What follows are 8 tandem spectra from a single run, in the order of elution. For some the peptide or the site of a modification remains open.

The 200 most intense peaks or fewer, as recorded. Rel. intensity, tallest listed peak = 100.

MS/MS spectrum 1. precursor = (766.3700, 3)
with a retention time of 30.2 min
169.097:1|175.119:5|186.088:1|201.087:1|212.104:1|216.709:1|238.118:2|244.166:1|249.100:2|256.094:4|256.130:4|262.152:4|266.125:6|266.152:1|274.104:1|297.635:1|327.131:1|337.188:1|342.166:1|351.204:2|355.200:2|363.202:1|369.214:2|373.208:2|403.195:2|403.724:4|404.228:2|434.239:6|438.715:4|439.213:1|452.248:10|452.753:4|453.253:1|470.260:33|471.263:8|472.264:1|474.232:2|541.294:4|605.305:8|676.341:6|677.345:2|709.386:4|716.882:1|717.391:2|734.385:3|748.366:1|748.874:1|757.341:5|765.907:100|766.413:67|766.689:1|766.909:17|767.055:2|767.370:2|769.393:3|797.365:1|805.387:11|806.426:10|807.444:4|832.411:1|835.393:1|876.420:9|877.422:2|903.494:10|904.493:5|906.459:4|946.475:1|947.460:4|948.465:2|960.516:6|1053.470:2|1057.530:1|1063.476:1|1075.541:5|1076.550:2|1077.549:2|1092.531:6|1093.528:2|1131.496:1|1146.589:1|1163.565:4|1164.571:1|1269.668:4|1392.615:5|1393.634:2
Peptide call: unidentified
Neutral mass: 2296.088 Da

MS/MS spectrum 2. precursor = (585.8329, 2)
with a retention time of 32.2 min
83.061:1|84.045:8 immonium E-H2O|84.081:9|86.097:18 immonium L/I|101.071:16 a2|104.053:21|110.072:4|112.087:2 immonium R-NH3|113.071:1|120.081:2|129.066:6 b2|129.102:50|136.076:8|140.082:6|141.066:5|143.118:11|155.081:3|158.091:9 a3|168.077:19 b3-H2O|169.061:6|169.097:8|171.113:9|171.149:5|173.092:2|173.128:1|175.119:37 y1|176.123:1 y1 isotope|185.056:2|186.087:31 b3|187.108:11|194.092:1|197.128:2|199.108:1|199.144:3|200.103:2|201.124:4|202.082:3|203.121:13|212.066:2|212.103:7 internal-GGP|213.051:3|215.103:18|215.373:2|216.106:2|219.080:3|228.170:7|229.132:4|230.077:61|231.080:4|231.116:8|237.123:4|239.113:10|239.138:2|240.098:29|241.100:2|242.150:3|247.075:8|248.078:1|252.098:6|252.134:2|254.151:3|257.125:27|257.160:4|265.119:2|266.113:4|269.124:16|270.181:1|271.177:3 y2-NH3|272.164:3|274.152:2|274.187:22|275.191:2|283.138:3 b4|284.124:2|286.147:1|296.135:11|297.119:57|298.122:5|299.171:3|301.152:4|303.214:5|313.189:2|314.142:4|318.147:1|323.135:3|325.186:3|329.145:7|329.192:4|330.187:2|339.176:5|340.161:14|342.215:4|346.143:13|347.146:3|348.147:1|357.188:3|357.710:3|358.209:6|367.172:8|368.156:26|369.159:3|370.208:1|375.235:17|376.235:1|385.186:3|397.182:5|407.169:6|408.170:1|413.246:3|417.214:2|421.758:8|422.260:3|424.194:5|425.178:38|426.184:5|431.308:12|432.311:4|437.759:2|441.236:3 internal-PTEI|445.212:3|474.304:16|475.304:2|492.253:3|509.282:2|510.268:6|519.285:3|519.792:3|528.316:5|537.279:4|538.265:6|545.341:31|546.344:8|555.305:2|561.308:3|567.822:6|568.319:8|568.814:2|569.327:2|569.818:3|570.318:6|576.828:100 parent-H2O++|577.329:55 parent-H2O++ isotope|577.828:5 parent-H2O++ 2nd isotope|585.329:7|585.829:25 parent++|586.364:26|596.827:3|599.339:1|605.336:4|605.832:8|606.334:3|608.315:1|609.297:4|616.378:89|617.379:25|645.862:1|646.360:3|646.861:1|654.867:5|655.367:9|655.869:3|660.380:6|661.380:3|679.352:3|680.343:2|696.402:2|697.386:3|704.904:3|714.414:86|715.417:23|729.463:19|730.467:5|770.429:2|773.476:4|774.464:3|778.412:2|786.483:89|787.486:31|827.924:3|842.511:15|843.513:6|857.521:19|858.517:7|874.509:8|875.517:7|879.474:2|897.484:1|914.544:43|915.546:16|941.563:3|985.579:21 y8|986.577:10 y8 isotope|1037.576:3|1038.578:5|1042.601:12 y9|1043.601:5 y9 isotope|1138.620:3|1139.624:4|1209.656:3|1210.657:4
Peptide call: AGGPTEITRLR
Match probability: 30%
Other candidates: anything else 70%
Neutral mass: 1169.651 Da
Probable co-eluting peptide: VDMVVATYTINDKRK (3+), giving b2 215.10, y2 303.21, b3 346.14, y3 431.31, b4 445.21, y5 660.38, y7 874.51, y8 1037.58, y9 1138.62, y10 1209.66

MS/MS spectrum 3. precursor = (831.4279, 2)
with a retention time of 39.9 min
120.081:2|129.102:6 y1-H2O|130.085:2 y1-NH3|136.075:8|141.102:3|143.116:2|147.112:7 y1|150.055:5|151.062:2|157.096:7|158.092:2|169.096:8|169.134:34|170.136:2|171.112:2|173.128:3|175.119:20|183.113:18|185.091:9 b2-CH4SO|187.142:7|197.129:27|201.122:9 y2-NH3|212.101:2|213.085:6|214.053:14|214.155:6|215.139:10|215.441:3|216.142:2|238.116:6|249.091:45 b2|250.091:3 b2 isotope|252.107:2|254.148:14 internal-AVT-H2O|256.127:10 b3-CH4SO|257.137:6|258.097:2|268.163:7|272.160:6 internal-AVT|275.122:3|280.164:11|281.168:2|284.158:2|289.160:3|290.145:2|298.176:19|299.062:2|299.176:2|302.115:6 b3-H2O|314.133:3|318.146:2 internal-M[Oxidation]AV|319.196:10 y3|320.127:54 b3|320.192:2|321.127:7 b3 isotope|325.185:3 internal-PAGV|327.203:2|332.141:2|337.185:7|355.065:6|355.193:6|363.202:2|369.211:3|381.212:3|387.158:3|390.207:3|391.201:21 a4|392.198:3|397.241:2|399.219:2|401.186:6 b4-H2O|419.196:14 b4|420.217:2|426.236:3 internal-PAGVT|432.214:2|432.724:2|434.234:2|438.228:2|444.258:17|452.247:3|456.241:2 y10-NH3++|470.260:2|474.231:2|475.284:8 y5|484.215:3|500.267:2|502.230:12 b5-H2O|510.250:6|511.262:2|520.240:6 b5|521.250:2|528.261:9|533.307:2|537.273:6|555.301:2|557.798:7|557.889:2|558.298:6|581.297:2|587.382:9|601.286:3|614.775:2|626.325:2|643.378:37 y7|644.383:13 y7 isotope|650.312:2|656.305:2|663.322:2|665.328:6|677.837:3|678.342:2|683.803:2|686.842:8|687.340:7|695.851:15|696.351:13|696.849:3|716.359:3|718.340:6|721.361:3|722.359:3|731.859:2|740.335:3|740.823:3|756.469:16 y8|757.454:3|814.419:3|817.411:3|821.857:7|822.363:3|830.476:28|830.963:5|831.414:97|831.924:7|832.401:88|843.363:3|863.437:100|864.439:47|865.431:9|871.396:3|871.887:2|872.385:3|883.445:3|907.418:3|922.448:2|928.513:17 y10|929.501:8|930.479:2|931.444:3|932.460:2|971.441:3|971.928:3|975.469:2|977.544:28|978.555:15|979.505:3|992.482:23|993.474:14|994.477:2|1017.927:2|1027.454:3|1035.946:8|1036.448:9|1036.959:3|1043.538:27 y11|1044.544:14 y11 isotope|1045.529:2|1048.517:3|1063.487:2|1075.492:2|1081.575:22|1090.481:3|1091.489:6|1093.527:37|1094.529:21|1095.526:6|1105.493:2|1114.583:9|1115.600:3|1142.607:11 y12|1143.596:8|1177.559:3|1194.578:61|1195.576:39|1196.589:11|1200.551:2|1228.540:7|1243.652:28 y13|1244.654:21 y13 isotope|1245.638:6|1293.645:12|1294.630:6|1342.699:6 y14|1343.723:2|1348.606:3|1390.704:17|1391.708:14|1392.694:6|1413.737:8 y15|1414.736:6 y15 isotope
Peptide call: TM[Oxidation]AVTVDGDLPAGVTAK
Match probability: 98%
Other candidates: none
Intensity explained: 25%
Source protein: 3-isopropylmalate dehydratase large subunit (leuC, Q0RDK7)
Neutral mass: 1660.841 Da
Residues whose order the peaks leave open: T1-M2, G8-D9, P11-A12, G13-V14, T15-A16

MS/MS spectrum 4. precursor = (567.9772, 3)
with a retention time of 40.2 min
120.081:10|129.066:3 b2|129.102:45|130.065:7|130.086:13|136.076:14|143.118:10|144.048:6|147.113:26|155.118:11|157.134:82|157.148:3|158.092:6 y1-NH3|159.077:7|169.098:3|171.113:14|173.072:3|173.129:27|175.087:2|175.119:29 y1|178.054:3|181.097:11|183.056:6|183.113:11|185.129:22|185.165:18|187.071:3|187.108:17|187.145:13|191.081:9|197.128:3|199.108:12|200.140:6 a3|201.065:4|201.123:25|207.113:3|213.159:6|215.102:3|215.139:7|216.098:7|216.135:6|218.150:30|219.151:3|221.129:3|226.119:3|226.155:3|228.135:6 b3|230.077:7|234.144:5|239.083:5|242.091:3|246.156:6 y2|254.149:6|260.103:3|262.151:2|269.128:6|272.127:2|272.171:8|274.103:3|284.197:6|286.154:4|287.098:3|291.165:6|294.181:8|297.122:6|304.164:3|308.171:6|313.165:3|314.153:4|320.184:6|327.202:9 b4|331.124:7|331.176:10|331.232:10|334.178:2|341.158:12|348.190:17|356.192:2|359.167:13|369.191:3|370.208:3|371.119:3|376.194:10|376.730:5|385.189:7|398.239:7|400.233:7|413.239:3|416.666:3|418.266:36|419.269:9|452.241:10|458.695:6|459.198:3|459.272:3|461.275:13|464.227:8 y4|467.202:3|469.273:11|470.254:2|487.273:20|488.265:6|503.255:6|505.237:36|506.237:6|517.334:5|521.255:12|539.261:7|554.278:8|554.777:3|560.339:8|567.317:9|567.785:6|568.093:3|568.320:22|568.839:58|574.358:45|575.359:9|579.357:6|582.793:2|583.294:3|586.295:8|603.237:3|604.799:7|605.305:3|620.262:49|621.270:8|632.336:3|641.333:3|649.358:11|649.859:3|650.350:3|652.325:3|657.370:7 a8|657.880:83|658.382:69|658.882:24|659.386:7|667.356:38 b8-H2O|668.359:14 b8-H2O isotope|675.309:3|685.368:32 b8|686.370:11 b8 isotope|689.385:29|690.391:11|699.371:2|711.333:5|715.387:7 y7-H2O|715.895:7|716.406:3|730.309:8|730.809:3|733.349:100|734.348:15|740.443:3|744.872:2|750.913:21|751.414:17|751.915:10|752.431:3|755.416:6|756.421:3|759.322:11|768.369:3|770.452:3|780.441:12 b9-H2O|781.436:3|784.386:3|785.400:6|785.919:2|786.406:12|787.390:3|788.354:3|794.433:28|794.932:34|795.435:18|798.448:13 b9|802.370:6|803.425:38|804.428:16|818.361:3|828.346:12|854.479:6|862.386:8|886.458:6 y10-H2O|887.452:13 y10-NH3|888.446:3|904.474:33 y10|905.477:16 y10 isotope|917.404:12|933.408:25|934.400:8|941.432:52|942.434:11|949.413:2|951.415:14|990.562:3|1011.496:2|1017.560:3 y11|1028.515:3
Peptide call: AGVVGLGMIGGGVAVSMAR
Match probability: 75%
Other candidates: anything else 25%
Neutral mass: 1700.910 Da
Probable co-eluting peptide: LSADPARPYAVVLGGSK (3+), giving y1 147.11, b2 201.12, y2 234.14, y3 291.17, y4 348.19, y6 560.34, y10 990.56

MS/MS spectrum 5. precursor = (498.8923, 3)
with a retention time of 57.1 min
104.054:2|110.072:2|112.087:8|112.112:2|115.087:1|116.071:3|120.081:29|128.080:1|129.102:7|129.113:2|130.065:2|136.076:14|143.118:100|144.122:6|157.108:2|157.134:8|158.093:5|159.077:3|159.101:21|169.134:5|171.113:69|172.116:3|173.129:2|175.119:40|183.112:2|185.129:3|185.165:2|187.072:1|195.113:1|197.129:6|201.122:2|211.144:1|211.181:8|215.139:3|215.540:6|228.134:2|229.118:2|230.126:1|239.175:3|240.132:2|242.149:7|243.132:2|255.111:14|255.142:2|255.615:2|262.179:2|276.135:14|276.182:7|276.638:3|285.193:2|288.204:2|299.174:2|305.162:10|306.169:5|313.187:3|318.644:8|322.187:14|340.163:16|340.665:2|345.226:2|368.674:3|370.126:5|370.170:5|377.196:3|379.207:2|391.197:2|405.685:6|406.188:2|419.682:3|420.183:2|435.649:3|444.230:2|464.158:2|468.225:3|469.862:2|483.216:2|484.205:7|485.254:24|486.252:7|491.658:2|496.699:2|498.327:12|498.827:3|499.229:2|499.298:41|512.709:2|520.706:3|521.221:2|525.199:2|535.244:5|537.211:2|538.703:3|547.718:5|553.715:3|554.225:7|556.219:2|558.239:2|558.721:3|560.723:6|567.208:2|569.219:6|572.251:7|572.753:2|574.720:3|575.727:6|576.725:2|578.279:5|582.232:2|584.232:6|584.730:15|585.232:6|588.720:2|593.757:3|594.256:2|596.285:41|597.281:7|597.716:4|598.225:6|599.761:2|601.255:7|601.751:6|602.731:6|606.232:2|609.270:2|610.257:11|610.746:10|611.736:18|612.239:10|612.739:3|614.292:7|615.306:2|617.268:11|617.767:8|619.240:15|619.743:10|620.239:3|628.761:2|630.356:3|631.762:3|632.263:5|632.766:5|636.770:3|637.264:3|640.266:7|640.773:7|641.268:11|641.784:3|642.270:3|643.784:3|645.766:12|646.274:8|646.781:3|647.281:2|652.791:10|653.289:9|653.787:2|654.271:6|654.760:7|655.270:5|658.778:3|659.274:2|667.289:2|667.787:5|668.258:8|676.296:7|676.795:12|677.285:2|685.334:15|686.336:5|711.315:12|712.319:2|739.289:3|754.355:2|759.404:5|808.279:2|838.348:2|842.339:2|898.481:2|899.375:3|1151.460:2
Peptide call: no reliable match
Neutral mass: 1493.655 Da

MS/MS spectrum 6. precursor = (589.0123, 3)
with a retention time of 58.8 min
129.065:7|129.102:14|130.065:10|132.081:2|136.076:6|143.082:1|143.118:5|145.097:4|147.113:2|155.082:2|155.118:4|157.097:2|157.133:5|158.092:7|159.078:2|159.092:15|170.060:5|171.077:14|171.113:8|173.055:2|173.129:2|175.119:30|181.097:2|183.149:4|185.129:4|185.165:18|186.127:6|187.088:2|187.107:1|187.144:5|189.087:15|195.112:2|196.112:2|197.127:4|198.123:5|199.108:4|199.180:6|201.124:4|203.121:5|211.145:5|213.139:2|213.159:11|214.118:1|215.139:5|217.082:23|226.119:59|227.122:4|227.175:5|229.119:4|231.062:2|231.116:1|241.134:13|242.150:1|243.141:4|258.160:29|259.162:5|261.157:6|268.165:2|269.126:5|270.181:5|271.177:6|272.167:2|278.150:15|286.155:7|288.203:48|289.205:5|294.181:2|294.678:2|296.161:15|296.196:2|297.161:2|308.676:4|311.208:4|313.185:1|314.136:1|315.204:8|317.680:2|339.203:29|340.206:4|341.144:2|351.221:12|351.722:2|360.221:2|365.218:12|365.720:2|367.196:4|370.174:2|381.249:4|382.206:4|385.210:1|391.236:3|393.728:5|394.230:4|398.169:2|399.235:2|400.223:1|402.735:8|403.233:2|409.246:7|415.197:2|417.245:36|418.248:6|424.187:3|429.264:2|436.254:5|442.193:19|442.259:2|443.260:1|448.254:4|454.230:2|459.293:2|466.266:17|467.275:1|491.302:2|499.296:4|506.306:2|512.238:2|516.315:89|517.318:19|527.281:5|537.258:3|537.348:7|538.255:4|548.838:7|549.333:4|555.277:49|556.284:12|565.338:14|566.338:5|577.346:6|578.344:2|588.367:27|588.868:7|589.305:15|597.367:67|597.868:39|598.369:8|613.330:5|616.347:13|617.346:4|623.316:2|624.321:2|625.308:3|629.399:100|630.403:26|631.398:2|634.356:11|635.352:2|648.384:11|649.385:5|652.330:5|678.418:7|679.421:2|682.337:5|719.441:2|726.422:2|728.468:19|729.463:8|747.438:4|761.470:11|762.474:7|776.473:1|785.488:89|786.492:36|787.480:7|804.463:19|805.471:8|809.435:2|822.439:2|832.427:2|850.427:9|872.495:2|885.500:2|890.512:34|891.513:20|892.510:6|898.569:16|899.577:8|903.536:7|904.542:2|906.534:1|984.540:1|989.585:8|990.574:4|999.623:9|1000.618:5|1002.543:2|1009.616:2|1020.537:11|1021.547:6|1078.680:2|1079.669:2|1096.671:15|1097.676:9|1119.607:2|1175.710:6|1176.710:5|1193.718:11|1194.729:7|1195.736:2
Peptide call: no peptide assigned
Neutral mass: 1764.015 Da

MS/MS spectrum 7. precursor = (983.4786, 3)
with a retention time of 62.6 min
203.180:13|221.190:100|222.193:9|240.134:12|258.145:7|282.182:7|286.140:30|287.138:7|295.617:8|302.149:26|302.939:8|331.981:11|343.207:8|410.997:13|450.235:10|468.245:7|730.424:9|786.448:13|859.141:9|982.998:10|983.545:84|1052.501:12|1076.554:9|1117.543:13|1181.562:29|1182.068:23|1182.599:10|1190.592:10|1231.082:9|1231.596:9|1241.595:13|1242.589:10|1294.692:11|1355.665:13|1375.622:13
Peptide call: unknown
Neutral mass: 2947.414 Da

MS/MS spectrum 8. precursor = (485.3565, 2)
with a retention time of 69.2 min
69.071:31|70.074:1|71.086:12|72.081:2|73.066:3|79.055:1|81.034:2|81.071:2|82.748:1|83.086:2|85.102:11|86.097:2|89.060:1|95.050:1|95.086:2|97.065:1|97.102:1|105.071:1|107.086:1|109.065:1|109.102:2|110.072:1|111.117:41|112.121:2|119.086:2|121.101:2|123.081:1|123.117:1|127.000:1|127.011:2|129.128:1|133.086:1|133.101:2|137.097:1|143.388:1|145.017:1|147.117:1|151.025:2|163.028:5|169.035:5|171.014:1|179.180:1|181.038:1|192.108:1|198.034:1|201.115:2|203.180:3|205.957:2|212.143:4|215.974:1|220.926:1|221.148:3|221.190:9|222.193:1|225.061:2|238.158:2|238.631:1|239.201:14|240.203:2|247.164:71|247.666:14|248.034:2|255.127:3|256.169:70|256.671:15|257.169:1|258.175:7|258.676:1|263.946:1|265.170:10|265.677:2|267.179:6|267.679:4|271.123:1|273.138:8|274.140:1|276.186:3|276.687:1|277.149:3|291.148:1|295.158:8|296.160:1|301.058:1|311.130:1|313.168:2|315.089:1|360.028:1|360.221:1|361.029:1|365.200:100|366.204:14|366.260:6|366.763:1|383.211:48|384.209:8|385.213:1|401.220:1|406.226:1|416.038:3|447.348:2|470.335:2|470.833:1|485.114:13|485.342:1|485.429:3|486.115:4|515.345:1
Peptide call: no confident match
Neutral mass: 968.698 Da

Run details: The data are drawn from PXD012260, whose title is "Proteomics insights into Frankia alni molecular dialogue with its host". The origin of the sample is Frankia alni ACN14a. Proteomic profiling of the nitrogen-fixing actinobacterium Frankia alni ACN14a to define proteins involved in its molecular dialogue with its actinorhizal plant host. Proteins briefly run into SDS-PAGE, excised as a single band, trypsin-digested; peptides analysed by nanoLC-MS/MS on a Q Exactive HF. The sample: strain: ACN14a. The digestion used trypsin.